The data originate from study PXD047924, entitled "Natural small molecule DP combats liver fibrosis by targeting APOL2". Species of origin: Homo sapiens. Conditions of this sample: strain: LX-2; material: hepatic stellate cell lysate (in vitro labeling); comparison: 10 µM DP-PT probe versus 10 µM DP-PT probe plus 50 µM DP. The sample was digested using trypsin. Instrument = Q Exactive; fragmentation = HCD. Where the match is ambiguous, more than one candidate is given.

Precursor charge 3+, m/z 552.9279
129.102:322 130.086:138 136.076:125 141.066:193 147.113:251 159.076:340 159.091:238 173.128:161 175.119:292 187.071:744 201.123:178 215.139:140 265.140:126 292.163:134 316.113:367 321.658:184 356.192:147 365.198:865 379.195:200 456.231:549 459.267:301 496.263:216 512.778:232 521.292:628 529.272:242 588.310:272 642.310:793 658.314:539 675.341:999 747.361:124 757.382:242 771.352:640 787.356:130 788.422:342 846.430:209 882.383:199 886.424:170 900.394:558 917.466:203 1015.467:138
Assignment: RKEDEVEEWQH(ox)R, likely / RKEDEVEEW(ox)QHR, unlikely
The fragments leave the site open.
Measured neutral mass: 1655.762 Da
Identified fragments under the best match:
129.102 322 ?
130.086 138 ?
136.076 125 ?
141.066 193 ?
147.113 251 ?
159.076 340 ?
159.091 238 imm. W
173.128 161 ?
175.119 292 y1
187.071 744 ?
201.123 178 ?
215.139 140 ?
265.140 126 b4(2+)
292.163 134 ?
316.113 367 ?
321.658 184 y4(2+)
356.192 147 ?
365.198 865 ?
379.195 200 b6(2+)
456.231 549 y3
459.267 301 ?
496.263 216 ?
512.778 232 ?
521.292 628 ?
529.272 242 b4
588.310 272 ?
642.310 793 y4
658.314 539 b5
675.341 999 ?
747.361 124 ?
757.382 242 b6
771.352 640 y5
787.356 130 ?
788.422 342 ?
846.430 209 ?
882.383 199 y6-H2O
886.424 170 b7
900.394 558 y6
917.466 203 ?
1015.467 138 b8